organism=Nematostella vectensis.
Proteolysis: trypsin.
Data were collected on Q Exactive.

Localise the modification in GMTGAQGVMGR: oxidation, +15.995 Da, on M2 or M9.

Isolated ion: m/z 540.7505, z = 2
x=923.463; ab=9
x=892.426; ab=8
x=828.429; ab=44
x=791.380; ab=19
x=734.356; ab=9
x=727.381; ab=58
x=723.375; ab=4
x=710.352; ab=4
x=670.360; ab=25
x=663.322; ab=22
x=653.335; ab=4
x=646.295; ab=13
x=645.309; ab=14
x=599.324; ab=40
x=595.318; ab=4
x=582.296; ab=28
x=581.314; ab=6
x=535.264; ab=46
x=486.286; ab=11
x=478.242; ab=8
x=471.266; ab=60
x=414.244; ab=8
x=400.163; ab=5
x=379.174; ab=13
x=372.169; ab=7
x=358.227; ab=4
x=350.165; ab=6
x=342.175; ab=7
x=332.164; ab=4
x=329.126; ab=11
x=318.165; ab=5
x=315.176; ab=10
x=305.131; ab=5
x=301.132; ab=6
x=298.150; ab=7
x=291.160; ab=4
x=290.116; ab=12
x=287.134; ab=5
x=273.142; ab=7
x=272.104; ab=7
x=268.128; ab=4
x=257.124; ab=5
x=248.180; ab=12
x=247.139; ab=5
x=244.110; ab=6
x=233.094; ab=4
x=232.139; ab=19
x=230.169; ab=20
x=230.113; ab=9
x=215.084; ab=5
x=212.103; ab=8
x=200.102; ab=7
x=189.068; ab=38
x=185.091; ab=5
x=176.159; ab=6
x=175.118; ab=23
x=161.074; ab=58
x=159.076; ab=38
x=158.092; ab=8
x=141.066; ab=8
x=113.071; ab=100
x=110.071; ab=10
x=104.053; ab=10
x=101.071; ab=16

The modification is on M9: GMTGAQGVM[Oxidation]GR. Localization to M9 is in line with b(2) at 189.068, y(5) at 535.264 and y(6) at 663.322; localization to M2 is not.

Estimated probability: 99%
Ion assignments: 175.12 (y(1)), 232.14 (y(2)), 379.17 (y(3)), 478.24 (y(4)), 535.26 (y(5)), 663.32 (y(6)), 332.16 (y(6)^2+), 734.36 (y(7)), 791.38 (y(8)), 892.43 (y(9)), 189.07 (b(2)), 290.12 (b(3)), 158.09 (y(1)-17), 315.18 (y(3)-64), 414.24 (y(4)-64), 471.27 (y(5)-64), 599.32 (y(6)-64), 646.30 (y(6)-17), 670.36 (y(7)-64), 727.38 (y(8)-64), 828.43 (y(9)-64), 272.10 (b(3)-18), 329.13 (b(4)-18), 400.16 (b(5)-18), 161.07 (a(2)), 212.10 (internal TGA-18), 230.11 (internal TGA), 257.12 (internal GAQ), 101.07 (Imm-Q), 104.05 (Imm-M)